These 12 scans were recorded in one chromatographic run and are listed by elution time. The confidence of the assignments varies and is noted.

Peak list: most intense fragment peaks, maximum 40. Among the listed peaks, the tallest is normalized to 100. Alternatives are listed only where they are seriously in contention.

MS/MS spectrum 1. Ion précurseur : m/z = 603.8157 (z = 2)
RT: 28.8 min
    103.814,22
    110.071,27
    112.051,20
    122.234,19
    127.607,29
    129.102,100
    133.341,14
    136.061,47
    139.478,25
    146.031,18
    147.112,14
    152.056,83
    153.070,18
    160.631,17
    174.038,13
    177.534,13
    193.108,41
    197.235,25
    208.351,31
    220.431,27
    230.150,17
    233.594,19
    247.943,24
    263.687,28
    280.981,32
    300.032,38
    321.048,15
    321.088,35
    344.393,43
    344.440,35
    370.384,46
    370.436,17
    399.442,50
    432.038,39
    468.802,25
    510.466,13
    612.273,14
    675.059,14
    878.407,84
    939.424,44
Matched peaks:
y1: 147.112
y8: 878.407
y1-H2O: 129.102
imm. H: 110.071
Interpretation: VTKPEAGHFAK with a sodium ion in place of a proton (+21.982 Da); the site is not settled
Match confidence: uncertain, 40%
Precursor neutral mass: 1205.617 Da

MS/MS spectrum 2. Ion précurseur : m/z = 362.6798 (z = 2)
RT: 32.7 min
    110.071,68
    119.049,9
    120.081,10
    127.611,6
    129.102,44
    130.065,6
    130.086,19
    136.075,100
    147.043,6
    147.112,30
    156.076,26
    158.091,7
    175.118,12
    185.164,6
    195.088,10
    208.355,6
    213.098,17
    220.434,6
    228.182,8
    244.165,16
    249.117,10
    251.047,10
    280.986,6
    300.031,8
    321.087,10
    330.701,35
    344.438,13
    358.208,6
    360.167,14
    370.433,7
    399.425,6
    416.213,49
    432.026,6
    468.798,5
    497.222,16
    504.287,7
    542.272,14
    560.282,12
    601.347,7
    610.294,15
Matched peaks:
y1: 156.076
y2: 213.098
y3: 360.167
y4: 497.222
y4 2+: 249.117
y2-H2O: 195.088
imm. H: 110.071
imm. F: 120.081
Interpretation: AGVHFGH
Match confidence: probable, 95%
Mods: none
Precursor neutral mass: 723.345 Da

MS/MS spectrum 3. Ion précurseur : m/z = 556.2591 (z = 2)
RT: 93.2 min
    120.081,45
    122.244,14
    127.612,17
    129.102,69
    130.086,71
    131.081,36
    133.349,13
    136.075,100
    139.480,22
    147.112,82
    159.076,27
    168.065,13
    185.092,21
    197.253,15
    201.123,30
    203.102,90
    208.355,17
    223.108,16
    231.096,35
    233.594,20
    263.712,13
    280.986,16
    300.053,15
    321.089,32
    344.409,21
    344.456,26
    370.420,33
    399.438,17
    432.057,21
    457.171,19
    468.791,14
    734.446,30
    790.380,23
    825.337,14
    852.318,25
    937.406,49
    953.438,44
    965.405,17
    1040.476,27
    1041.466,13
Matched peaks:
y1: 147.112
y6: 790.380
y7: 953.438
y8: 1040.476
b2: 159.076
b7: 852.318
b8: 965.405
y1-H2O: 129.102
y1-NH3: 130.086
a2: 131.081
a8: 937.406
imm. F: 120.081
imm. Y: 136.075
Interpretation: ASYTMEFLK and a sodium ion in place of a proton (+21.982 Da), position not fixed by the fragments
Match confidence: probable, 90%
Precursor neutral mass: 1110.504 Da

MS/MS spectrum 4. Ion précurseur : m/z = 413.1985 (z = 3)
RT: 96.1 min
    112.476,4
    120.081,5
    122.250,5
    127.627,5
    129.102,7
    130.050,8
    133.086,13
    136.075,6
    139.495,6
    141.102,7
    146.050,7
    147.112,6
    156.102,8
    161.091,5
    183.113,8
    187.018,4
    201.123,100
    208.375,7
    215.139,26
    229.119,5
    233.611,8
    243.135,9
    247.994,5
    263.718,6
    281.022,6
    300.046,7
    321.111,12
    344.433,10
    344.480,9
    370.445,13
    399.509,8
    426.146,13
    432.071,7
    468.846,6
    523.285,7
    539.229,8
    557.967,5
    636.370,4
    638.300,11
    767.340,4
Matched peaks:
y1: 147.112
y4: 767.340
b2: 229.119
y1-H2O: 129.102
a2: 201.123
Interpretation: DILEVIC(gsh)K
Match confidence: outside chance, 25%
Precursor neutral mass: 1236.574 Da

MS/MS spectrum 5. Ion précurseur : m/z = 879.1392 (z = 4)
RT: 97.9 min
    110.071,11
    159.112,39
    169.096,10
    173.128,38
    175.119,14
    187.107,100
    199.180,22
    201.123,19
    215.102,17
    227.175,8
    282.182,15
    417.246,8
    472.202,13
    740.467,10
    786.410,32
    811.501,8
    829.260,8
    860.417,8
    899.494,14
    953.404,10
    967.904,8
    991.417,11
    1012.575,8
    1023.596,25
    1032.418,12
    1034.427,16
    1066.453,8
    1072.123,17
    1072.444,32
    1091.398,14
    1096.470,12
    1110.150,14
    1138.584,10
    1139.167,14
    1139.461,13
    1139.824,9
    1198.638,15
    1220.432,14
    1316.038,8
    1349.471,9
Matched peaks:
y1: 175.119
y4: 829.260
y6: 1091.398
y7: 1220.432
y8: 1349.471
y14 2+: 1032.418
y15 2+: 1096.470
y23 3+: 1034.427
y24 3+: 1072.123
b2: 187.107
b2-H2O: 169.096
b3-H2O: 282.182
a2: 159.112
internal SI-CO: 173.128
internal IL-CO: 199.180
internal SI: 201.123
internal VD: 215.102
internal IL: 227.175
internal LDEN: 472.202
imm. H: 110.071
Interpretation: VSILDENIAHDDKPGLYFHEEYVDMC(gsh)R
Match confidence: uncertain, 40%
Precursor neutral mass: 3512.528 Da

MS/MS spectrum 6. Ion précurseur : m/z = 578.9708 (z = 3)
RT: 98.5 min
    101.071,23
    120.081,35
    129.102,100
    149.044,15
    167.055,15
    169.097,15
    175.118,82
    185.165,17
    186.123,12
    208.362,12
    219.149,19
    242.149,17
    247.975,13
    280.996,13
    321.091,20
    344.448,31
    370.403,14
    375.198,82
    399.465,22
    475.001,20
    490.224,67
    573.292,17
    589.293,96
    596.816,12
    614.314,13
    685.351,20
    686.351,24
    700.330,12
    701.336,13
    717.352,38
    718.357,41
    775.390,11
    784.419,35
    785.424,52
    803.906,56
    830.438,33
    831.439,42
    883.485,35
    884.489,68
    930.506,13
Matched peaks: no ion series assigned
Interpretation: not identified
Precursor neutral mass: 1733.891 Da

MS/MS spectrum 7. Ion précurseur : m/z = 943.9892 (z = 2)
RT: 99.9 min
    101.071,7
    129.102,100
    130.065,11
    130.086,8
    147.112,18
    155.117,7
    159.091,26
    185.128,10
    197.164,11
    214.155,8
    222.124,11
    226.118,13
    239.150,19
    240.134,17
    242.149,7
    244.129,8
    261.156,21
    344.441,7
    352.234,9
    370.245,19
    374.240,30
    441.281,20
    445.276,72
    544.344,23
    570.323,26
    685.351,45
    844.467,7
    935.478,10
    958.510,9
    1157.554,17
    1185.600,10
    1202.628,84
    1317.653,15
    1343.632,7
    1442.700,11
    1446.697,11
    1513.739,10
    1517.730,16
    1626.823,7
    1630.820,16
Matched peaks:
y1: 147.112
y2: 261.156
y3: 374.240
y4: 445.276
y5: 544.344
y7: 844.467
y8: 958.510
y10: 1202.628
y11: 1317.653
y12: 1446.697
y13: 1517.730
y14: 1630.820
b3: 370.245
b4: 441.281
b5: 570.323
b6: 685.351
b10: 1157.554
b11: 1343.632
b12: 1442.700
b13: 1513.739
b14: 1626.823
y1-H2O: 129.102
y1-NH3: 130.086
y2-NH3: 244.129
y10-NH3: 1185.600
b2-H2O: 239.150
b2-NH3: 240.134
b3-H2O: 352.234
prec-NH3 2+: 935.478
internal LA: 185.128
internal QL-CO: 214.155
internal QL: 242.149
imm. Q: 101.071
imm. W: 159.091
Interpretation: KQLAEDPFNNWVALNK
Match confidence: secure, 99%
Mods: none
Precursor neutral mass: 1885.964 Da

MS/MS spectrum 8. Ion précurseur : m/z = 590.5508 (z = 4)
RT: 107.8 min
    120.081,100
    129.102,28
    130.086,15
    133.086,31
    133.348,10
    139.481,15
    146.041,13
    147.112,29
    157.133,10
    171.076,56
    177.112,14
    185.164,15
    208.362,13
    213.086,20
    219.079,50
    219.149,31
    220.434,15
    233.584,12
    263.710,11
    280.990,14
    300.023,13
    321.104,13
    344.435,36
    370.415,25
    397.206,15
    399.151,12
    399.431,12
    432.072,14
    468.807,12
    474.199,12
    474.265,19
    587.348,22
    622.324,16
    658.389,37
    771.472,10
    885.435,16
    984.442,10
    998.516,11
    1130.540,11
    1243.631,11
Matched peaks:
y1: 147.112
y10: 1130.540
y11: 1243.631
y11 2+: 622.324
b5: 474.199
y1-H2O: 129.102
y1-NH3: 130.086
y9-NH3: 998.516
a2: 219.079
internal LPDA: 397.206
imm. F: 120.081
Interpretation: DMGGLPDALFVIDAD(-h2o)HEHIAIK
Match confidence: outside chance, 15%
Runners-up: DMGGLPDALFVID(-h2o)ADHEHIAIK [outside chance, 15%]
Precursor neutral mass: 2358.174 Da

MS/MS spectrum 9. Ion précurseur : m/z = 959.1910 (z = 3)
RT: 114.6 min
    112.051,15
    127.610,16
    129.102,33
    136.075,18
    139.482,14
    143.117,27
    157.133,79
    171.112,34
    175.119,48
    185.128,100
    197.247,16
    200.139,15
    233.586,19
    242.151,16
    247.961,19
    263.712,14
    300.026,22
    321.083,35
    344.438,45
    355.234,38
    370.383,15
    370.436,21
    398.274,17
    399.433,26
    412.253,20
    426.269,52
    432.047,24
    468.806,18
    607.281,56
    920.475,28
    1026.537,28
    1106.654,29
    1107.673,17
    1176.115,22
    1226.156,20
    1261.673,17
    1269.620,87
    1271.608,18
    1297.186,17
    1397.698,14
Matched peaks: no ion series assigned
Interpretation: no reliable match
Precursor neutral mass: 2874.551 Da

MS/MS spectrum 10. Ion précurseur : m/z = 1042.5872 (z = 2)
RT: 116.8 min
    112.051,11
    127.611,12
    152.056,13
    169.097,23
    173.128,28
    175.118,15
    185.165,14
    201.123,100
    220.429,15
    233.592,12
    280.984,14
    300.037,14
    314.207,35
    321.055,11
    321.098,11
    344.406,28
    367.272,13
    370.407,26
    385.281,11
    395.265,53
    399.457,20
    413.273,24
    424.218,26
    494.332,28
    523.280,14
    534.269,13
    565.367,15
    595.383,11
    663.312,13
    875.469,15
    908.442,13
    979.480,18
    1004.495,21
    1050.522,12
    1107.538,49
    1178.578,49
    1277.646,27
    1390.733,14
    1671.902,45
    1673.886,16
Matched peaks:
y3: 424.218
y4: 523.280
y8: 908.442
y9: 979.480
y10: 1050.522
y11: 1107.538
y12: 1178.578
y13: 1277.646
y14: 1390.733
y17: 1671.902
b2: 201.123
b3: 314.207
b4: 413.273
b4-H2O: 395.265
a2: 173.128
a4: 385.281
internal PA: 169.097
internal PALLV: 494.332
internal PALLVA: 565.367
Interpretation: SLLVPALLVAGAANAAEVYNK
Match confidence: secure, 99%
Mods: none
Precursor neutral mass: 2083.160 Da

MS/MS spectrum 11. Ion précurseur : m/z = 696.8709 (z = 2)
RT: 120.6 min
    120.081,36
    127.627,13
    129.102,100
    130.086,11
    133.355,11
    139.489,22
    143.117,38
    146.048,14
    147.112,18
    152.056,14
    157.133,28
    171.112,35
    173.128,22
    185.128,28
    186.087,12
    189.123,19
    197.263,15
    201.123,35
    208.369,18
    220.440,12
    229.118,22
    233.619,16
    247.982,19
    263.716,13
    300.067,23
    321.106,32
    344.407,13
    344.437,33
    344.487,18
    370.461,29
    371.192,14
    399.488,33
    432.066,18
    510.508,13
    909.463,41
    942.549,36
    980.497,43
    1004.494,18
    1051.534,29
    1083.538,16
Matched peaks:
y2: 189.123
y9: 909.463
y10: 980.497
y11: 1051.534
b2: 229.118
b10: 1004.494
y2-H2O: 171.112
a2: 201.123
internal DLAA: 371.192
Interpretation: LDLAAGVDVQISLG, carrying a sodium ion in place of a proton (+21.982 Da) at an undetermined site
Match confidence: uncertain, 40%
Precursor neutral mass: 1391.727 Da

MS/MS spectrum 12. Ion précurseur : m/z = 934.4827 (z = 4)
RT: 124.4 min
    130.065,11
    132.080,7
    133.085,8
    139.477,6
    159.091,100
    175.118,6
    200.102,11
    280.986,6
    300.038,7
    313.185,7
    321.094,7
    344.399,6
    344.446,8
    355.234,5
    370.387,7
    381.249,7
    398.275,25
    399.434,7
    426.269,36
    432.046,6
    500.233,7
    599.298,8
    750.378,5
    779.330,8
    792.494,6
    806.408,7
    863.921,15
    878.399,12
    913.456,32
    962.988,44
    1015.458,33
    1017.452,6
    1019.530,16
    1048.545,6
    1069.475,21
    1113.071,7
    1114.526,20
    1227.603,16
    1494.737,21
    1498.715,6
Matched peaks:
y1: 175.118
y6: 779.330
y7: 878.399
y8: 1015.458
y9: 1114.526
y10: 1227.603
y13: 1498.715
y14 2+: 806.408
y15 2+: 863.921
y16 2+: 913.456
y17 2+: 962.988
y18 2+: 1019.530
b3: 200.102
b4: 313.185
b5: 426.269
b9: 792.494
b16: 1494.737
a5: 398.275
internal AGLL: 355.234
internal GLLP: 381.249
imm. W: 159.091
Interpretation: AAGLLPLGVEGENSADW(ox)IVVDLGDVIVHVMQEESR with an M+1 precursor
Match confidence: favoured, 65%
Precursor neutral mass: 3733.902 Da (M+1 peak)

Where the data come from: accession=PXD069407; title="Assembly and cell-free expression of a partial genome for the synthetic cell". Sample details: material: cell-free expression reaction (PURE system); time: 16 h at 37 °C; extract: tryptic digest. The proteins underwent trypsin digestion. Instrument: Q Exactive.